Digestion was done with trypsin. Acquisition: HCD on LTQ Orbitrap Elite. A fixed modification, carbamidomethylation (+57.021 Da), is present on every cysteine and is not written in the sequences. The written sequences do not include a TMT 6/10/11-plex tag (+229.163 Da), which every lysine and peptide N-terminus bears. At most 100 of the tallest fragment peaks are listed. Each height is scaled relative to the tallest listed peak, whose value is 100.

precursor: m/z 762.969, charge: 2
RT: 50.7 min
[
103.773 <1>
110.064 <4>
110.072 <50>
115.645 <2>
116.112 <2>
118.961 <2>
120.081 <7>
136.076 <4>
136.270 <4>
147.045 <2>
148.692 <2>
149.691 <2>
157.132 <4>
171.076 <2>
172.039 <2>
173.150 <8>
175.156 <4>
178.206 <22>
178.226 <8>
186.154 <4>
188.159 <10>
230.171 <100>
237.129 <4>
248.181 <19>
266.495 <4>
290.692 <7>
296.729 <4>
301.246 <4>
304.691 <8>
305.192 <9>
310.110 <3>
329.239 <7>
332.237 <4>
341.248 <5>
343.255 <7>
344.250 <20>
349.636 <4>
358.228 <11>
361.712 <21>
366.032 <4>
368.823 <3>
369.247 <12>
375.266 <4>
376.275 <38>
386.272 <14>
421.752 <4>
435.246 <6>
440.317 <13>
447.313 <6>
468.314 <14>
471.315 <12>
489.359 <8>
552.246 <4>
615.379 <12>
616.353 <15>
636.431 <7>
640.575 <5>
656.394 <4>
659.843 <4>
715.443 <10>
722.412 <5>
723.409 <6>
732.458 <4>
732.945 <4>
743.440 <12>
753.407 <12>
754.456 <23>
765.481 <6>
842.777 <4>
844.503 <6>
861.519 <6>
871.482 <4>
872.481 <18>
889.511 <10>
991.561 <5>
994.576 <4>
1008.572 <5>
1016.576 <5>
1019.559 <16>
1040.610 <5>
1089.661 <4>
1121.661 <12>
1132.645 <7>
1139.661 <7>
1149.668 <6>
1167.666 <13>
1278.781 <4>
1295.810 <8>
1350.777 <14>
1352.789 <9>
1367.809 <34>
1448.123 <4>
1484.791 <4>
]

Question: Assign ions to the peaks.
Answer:
120.081  imm F
230.171  intact tag
376.275  y1
386.272  b1
468.314  b2-NH3
489.359  y2
552.246  FQEF internal
615.379  b3-NH3
636.431  y3
743.440  b4-NH3
754.456  parent-NH3++
765.481  y4
861.519  a5
872.481  b5-NH3
889.511  b5
1019.559  b6-NH3
1040.610  y6
1121.661  y7-H2O
1132.645  b7-NH3
1139.661  y7
1149.668  b7

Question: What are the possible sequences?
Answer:
  RVFQEFIK (98%)